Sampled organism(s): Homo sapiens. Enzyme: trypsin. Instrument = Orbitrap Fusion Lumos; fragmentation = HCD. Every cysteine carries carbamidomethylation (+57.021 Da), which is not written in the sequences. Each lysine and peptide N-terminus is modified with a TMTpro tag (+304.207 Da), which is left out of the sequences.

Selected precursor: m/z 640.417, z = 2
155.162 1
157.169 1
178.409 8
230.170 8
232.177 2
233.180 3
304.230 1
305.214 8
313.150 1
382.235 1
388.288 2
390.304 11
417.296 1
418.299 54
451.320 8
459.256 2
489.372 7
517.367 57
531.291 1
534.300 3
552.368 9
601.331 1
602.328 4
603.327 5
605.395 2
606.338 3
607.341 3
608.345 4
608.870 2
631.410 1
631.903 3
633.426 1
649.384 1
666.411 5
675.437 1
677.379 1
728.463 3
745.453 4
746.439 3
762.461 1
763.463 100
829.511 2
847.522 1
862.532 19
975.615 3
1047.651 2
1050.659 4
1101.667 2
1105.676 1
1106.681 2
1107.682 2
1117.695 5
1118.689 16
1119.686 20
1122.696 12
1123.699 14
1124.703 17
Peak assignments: [(451.320, "y1+ +K"), (605.395, "y3+ +PG"), (763.463, "y5+ +TG"), (382.235, "y5++"), (862.532, "y6+ +V"), (418.299, "b1+ +L"), (517.367, "b2+ +V"), (675.437, "b4+ +TG"), (829.511, "b6+ +PG"), (745.453, "y5-H2O+"), (746.439, "y5-NH3+"), (390.304, "a1+"), (489.372, "a2+"), (631.410, "prec-H2O++"), (631.903, "prec-NH3++"), (313.150, "int. TGPG"), (305.214, "cleaved tag")]
Rank 1: LVTGPGK
Conf.: 70%
Observed mass: 1278.819 Da